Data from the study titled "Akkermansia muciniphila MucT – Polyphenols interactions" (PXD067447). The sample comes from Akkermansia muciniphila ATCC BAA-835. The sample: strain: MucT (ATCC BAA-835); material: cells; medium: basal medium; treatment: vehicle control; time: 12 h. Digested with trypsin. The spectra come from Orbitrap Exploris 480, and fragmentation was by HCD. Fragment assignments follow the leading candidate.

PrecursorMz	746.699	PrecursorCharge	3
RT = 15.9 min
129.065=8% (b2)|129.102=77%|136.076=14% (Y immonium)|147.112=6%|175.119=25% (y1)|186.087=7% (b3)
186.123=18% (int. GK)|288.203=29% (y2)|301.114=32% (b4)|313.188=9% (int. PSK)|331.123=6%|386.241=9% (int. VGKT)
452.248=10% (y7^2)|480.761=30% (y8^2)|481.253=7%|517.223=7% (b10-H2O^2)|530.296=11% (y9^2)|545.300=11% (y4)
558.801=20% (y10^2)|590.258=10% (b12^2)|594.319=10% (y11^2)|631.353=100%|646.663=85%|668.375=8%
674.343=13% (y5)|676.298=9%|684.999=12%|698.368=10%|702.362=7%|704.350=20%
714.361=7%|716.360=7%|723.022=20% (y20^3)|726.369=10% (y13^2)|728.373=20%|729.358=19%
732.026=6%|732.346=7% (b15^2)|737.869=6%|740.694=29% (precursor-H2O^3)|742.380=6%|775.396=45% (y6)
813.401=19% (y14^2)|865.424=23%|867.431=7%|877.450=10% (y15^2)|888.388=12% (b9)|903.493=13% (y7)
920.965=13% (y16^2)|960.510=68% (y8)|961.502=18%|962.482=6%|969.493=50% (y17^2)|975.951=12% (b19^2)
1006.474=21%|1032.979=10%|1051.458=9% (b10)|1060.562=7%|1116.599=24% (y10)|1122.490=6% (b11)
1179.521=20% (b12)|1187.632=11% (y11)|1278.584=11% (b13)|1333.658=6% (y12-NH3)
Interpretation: AGGDPSKC(+71.04)TYAGVGKTEQEIR 0.90
Calculated mass: 2237.0746 Da
Share of listed intensity explained: 57%
Bonds covered: 19 of 20
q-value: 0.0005
Source protein: Diaminopimelate decarboxylase (lysA, B2UQ22)
Species: Akkermansia muciniphila
Neutral mass: 2237.075 Da